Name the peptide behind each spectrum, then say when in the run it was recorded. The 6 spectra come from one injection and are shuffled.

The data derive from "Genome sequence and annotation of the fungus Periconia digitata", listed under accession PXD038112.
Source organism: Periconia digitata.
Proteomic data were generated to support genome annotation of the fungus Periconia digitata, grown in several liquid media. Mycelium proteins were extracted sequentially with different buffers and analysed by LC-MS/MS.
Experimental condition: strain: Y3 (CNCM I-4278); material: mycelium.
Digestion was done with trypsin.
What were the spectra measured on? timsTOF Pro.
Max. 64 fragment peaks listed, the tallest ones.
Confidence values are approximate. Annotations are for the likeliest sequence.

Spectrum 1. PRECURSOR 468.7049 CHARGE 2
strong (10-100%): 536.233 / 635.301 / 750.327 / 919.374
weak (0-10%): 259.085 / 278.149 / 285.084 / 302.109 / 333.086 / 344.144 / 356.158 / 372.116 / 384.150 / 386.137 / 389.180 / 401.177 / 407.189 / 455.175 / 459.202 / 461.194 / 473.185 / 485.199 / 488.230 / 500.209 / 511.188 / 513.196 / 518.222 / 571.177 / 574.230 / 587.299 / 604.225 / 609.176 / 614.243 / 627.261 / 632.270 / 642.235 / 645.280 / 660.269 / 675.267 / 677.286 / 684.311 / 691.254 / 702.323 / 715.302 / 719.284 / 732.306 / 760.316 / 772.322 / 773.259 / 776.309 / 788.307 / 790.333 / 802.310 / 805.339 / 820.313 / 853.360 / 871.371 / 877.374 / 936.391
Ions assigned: 278.149 (y2), 302.109 (b2), 344.144 (internal DVE), 389.180 (y3-H2O), 401.177 (b3), 407.189 (y3), 473.185 (internal DVEE), 518.222 (y4-H2O), 536.233 (y4), 635.301 (y5), 732.306 (y6-H2O), 750.327 (y6)
Peptide candidates:
#1 WDVEEMK (0.99)
RT (min): 21.8

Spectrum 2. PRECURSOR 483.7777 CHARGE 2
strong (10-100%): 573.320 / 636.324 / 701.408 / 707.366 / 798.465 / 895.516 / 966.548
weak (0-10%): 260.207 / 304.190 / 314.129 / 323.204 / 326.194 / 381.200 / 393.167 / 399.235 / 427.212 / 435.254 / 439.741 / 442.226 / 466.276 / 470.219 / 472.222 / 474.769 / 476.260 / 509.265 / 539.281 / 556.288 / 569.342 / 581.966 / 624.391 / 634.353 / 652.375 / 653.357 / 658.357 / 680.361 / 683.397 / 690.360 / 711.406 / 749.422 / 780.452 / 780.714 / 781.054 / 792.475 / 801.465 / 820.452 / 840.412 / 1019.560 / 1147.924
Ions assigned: 323.204 (internal PPK), 427.212 (internal PTDI), 442.226 (internal KPTD), 539.281 (internal PKPTD), 556.288 (y5-NH3), 573.320 (y5), 683.397 (y6-H2O), 701.408 (y6), 707.366 (b7), 780.452 (y7-H2O), 798.465 (y7), 820.452 (b8), 895.516 (y8), 966.548 (parent)
Peptide candidates:
#1 APPKPTDIK (0.99)
RT (min): 6.7

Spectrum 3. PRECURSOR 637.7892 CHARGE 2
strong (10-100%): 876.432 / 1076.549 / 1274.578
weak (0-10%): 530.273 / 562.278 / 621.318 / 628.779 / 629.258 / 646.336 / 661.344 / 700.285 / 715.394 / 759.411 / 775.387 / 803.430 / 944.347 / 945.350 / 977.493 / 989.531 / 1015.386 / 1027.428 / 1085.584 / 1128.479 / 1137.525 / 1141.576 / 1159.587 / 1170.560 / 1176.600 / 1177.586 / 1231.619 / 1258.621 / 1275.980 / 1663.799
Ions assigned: 628.779 (parent-H2O^2+), 629.258 (b5), 646.336 (y6), 700.285 (b6), 759.411 (y7), 944.347 (b8), 977.493 (y9), 1015.386 (b9), 1128.479 (b10), 1137.525 (y10), 1274.578 (parent)
Peptide candidates:
#1 HC[Carbamidomethyl]SMLAEDAIK (0.99)
RT (min): 15.2

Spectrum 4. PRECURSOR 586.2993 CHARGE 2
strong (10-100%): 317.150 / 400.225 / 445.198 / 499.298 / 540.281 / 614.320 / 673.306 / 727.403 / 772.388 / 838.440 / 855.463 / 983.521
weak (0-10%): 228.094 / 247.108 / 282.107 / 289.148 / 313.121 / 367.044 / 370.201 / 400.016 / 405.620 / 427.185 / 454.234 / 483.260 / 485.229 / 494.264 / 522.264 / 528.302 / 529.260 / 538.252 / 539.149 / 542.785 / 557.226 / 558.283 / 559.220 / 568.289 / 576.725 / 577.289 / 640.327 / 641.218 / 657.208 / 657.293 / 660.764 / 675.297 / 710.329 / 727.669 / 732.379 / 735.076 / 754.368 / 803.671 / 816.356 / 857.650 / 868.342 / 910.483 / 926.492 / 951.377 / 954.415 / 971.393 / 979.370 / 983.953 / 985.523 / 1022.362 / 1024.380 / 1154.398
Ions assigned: 228.094 (b3-H2O), 289.148 (a4), 317.150 (b4), 400.225 (y4), 427.185 (b5-H2O), 445.198 (b5), 483.260 (y10-H2O^2+), 499.298 (y5), 540.281 (b6-H2O), 542.785 (y11^2+), 558.283 (b6), 577.289 (parent-H2O^2+), 614.320 (y6), 673.306 (b7), 727.403 (y7), 754.368 (b8-H2O), 772.388 (b8), 838.440 (y8-NH3), 855.463 (y8), 926.492 (y9), 983.521 (y10)
Peptide candidates:
#1 STGAQIDVPGAR (0.99)
RT (min): 16.6

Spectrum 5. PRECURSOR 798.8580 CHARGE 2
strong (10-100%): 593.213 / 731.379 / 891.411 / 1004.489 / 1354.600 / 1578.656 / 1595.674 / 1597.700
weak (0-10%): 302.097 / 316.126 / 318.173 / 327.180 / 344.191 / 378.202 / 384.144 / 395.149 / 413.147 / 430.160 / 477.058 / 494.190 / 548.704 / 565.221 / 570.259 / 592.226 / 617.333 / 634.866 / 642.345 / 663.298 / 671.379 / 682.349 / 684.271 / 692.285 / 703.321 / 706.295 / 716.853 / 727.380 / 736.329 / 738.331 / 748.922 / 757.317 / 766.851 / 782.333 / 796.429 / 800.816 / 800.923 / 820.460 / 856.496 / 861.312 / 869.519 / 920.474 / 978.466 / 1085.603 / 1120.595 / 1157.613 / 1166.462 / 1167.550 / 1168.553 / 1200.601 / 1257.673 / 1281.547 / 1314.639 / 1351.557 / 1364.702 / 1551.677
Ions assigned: 302.097 (internal DAD), 318.173 (y3), 430.160 (b5), 565.221 (a6), 593.213 (b6), 617.333 (y5), 706.295 (b7), 731.379 (y6), 891.411 (y7), 1004.489 (y8), 1166.462 (b10), 1167.550 (y9), 1168.553 (y9 isotope)
Peptide candidates:
#1 AGDADYIC[Carbamidomethyl]NWLGNK (0.99)
RT (min): 33.3

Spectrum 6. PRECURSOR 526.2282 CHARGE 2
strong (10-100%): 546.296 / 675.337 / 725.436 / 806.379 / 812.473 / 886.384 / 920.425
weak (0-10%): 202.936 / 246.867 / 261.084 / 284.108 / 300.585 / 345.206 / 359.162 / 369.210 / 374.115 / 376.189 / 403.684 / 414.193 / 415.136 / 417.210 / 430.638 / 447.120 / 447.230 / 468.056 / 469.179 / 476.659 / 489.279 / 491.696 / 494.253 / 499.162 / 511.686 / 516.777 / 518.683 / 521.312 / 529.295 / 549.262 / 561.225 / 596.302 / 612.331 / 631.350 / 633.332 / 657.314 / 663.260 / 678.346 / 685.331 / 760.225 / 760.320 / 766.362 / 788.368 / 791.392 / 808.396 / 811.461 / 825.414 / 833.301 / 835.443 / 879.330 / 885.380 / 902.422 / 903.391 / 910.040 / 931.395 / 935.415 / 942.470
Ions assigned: 359.162 (y3-NH3), 376.189 (y3), 414.193 (internal EGLN), 489.279 (y4), 546.296 (y5), 675.337 (y6), 788.368 (y7-H2O), 806.379 (y7), 902.422 (y8-H2O), 903.391 (y8-NH3), 920.425 (y8)
Peptide candidates:
#1 MNMEGLNSR (0.99)
RT (min): 14.9